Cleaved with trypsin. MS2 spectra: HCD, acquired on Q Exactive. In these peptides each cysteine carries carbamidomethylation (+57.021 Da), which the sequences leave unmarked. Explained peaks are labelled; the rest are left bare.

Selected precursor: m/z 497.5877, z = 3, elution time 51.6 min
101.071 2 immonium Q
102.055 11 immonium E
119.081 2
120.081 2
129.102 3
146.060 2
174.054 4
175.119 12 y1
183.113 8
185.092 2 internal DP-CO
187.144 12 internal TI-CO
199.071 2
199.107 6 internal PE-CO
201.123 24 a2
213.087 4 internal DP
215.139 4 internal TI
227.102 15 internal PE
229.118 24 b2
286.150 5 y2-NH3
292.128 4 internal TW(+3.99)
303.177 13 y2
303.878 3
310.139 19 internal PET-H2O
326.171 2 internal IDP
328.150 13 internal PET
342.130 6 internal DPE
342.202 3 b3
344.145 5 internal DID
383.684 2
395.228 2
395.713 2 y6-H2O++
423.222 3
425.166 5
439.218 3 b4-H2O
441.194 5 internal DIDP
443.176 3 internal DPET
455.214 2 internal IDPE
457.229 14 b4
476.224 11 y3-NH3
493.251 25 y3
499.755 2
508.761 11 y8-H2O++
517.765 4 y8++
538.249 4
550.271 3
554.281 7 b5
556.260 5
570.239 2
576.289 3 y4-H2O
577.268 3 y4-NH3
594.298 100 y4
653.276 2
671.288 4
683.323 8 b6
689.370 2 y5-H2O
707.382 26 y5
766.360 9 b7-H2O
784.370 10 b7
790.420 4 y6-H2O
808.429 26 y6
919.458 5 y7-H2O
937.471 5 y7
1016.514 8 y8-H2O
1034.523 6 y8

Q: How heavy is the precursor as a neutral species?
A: The calculation (m/z − 1.00728) × 3 returns 1489.741 Da.

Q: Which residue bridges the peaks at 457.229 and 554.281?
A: They sit 97.052 apart, and that matches proline (P) (residue mass 97.053).

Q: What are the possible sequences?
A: LDIDPETITW(+3.99)QR (0.90)

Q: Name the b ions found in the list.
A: b2, b3, b4, b5, b6 and b7.